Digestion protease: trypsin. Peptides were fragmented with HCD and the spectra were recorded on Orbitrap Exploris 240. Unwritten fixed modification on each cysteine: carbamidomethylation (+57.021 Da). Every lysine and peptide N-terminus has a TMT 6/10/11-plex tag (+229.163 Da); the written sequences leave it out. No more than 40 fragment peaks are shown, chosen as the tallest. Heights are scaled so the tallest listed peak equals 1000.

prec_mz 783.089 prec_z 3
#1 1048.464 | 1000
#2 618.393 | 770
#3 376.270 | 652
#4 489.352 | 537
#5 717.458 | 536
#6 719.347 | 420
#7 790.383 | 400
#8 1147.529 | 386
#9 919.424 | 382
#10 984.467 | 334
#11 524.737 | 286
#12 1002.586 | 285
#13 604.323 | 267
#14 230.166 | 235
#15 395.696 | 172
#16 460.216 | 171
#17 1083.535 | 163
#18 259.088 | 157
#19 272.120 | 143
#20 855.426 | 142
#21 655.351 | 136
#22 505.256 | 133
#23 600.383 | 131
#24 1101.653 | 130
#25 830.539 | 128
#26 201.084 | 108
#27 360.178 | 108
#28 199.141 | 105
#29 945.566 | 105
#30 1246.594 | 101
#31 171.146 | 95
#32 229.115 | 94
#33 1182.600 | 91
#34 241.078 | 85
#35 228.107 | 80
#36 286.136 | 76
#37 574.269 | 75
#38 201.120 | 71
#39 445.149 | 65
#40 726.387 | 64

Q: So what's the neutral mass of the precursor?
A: 2346.245 Da, from (m/z − 1.00728) × 3.

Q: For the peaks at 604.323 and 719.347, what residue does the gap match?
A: Gap of 115.024 observed, consistent with residue mass 115.027 for asparagine (N) with deamidation.

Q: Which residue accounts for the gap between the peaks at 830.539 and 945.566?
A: Between the peaks lies a gap of 115.027, matching aspartate (D), for which the residue mass is 115.027.

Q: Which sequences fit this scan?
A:
* M(ox)QVN(deam)AEEVVVGDLVEIK (very strong)

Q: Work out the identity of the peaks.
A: internal VV-CO at 171.146 | internal VV at 199.141 | internal AE at 201.084 | internal EV-CO at 201.120 | internal EV at 229.115 | intact tag at 230.166 | internal EE-H2O at 241.078 | internal EE at 259.088 | internal VGD at 272.120 | internal VN(deam)A at 286.136 | y1 at 376.270 | internal N(deam)AEE at 445.149 | y2 at 489.352 | b2 at 505.256 | y3-H2O at 600.383 | b3 at 604.323 | y3 at 618.393 | b4-CH4SO at 655.351 | y4 at 717.458 | b4 at 719.347 | b5-CH4SO at 726.387 | b5 at 790.383 | y5 at 830.539 | b6-CH4SO at 855.426 | b6 at 919.424 | y6 at 945.566 | b7-CH4SO at 984.467 | y7 at 1002.586 | b7 at 1048.464 | b8-CH4SO at 1083.535 | y8 at 1101.653 | b8 at 1147.529 | b9-CH4SO at 1182.600 | b9 at 1246.594

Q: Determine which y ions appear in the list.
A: y1, y2, y3, y4, y5, y6, y7 and y8.

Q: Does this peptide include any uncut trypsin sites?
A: No missed sites.

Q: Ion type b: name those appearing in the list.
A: b2, b3, b4, b5, b6, b7, b8 and b9.

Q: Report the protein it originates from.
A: Sodium/potassium-transporting ATPase subunit alpha-3 (Atp1a3, Q6PIC6), residues 168 to 184.